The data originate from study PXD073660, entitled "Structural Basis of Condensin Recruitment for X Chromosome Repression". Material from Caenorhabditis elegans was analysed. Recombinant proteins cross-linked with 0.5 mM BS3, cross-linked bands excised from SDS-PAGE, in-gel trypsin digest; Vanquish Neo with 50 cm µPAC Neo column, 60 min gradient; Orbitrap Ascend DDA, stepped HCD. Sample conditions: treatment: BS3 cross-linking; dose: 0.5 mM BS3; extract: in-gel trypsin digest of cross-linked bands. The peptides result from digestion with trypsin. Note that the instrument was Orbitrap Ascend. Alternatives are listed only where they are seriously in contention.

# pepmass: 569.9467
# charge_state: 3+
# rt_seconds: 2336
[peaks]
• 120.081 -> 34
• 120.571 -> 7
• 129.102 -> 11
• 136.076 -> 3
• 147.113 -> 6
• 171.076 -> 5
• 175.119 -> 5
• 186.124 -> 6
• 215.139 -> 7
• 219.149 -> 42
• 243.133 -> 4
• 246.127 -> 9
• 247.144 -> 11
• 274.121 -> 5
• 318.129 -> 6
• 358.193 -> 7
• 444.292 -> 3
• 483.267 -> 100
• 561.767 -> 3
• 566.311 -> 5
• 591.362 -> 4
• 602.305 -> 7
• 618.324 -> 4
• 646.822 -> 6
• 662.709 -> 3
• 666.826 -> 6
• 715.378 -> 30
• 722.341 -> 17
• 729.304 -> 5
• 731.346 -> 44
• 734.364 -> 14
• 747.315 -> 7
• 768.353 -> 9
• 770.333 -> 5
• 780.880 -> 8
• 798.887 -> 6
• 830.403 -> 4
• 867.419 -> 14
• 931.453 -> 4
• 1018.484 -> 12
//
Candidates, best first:
* FVEEGKSTDPFD[-18.0106]GGIK	very likely
Modifications: dehydration on D12
Intensity explained: 52%
Cleavages seen: 10 of 15
Measured neutral mass: 1706.818 Da
Fragment assignments:
731.346 → y14++
219.149 → a2
120.081 → Imm-F
715.378 → y7
722.341 → y14-H2O++
1018.484 → y10
247.144 → b2
129.102 → y1-H2O
780.880 → y15++
358.193 → y7++
602.305 → y12++
186.124 → internal GK
147.113 → y1
666.826 → y13++
830.403 → y8
931.453 → y9
618.324 → y6